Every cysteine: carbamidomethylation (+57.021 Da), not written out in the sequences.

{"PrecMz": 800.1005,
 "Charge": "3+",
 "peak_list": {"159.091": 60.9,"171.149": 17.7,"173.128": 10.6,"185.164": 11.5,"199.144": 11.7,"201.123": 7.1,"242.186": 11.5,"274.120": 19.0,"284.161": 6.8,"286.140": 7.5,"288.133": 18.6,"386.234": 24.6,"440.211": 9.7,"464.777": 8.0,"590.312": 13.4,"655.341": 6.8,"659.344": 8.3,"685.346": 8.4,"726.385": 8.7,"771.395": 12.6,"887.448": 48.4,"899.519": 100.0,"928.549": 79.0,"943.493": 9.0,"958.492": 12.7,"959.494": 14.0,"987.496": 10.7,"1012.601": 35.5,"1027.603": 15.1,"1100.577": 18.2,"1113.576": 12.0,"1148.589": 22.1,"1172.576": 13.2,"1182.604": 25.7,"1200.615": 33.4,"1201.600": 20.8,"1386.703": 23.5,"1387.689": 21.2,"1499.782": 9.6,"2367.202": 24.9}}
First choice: KVVSLN(deam)GELGDSWIVPLDNLTK - 50% or none of these - 50%
Neutral mass: 2397.280 Da
Peaks accounted for:
ion	m/z
immonium W	159.091
internal-LN(deam)G	286.140
internal-PLDN	440.211
y5	590.312
b13-NH3^2+	685.346
y8	899.519
y9	1012.601
b11	1113.576
b12-H2O	1182.604
b12	1200.615
b13	1386.703
b14	1499.782

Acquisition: Biological source: Homo sapiens. Observational proteomic study comparing podocyte proteins in laser-microdissected glomeruli from kidney biopsies of adults with minimal change disease and primary focal segmental glomerulosclerosis against membranous nephropathy (proteinuric control) and time-zero kidney transplant biopsies (nonproteinuric control). Each case was processed and analysed separately by label-free LC-MS/MS. Recorded for this sample: material: kidney glomeruli (laser-microdissected, FFPE biopsy); clinical group: membranous nephropathy. Digested with trypsin. Run on Q Exactive.